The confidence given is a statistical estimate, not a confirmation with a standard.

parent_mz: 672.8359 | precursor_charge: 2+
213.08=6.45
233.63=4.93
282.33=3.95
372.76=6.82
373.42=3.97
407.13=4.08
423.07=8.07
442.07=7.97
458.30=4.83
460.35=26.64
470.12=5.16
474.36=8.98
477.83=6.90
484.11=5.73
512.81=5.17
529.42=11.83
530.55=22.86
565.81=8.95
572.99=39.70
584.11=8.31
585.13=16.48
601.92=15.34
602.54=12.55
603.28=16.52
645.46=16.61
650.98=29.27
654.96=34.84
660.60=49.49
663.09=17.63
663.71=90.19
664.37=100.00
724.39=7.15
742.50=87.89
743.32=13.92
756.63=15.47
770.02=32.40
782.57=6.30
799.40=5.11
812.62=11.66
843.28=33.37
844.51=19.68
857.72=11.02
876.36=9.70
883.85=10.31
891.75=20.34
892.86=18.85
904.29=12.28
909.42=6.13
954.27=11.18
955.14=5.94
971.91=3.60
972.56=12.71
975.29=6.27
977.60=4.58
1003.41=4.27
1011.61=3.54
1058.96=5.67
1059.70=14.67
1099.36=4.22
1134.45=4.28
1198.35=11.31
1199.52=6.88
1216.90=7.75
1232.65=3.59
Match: AAE[+14.0157]SETPGKSPEK
ID confidence: highly likely
Modified residues: methylation on E3; Formula: C56H93N15O23; Calculated monoisotopic mass: 1343.6569 Da; Precursor mass error: +0.3 ppm; Bonds covered: 5 of 12; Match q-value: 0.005; Protein's organism: Homo sapiens
Peak identities: parent-H2O++ at 663.71, y7 at 742.50, y4 at 460.35, y10++ at 530.55, y6 at 645.46, b6 at 603.28, y11++ at 601.92, y10 at 1059.70, y7 M+1 at 743.32, y9 or b10 at 972.56, a5 at 474.36, y7-H2O at 724.39

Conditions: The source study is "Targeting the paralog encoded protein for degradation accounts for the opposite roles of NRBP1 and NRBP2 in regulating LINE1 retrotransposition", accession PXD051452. The material is from Homo sapiens. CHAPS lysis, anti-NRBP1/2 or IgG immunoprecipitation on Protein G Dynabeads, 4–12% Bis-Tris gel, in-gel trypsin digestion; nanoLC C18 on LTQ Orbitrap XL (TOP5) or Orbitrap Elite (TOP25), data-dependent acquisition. Protein digestion was performed with trypsin. Fragment tolerance: 0.5 m/z.